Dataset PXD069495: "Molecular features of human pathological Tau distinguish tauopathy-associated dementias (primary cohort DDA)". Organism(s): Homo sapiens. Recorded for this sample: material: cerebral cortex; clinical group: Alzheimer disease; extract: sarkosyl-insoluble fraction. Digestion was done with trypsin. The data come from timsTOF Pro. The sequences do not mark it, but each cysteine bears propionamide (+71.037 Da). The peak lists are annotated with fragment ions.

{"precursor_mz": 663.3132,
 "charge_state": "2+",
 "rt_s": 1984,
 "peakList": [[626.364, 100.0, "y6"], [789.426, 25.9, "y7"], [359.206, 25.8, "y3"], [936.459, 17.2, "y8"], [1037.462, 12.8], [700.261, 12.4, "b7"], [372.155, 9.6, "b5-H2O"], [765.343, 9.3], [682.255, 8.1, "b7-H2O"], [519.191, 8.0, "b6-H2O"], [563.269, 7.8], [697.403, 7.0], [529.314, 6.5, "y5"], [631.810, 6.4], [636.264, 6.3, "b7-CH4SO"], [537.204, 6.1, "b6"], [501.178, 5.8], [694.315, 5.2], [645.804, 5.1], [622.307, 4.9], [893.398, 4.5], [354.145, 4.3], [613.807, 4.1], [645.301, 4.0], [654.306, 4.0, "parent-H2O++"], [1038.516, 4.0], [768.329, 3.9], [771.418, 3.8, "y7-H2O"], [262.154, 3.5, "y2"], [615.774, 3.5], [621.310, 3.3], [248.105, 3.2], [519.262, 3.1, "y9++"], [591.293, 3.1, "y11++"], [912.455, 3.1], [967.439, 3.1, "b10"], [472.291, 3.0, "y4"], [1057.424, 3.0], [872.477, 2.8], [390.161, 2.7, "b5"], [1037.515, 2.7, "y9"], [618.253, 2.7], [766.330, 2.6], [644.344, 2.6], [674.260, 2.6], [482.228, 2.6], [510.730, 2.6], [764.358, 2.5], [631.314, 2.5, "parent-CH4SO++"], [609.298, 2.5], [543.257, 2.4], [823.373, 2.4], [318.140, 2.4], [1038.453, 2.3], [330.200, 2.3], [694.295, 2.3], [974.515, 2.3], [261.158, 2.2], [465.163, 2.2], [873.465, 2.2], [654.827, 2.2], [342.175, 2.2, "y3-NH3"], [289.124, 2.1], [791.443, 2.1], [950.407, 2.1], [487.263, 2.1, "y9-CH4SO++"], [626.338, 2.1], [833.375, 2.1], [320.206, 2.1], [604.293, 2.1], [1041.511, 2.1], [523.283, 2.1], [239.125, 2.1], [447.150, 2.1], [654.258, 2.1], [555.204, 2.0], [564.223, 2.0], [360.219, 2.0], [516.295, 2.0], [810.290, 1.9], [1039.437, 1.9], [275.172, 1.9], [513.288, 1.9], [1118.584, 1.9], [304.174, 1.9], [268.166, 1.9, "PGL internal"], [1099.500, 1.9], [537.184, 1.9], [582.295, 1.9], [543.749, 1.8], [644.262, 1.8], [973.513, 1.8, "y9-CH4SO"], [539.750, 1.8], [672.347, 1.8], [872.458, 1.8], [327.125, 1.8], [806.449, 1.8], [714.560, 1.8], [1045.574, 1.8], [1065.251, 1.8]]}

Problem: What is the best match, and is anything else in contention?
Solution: SGGSTM(ox)YPGLPSR, 99%

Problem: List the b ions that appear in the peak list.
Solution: b5, b6, b7 and b10.

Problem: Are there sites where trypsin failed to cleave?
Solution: No missed sites.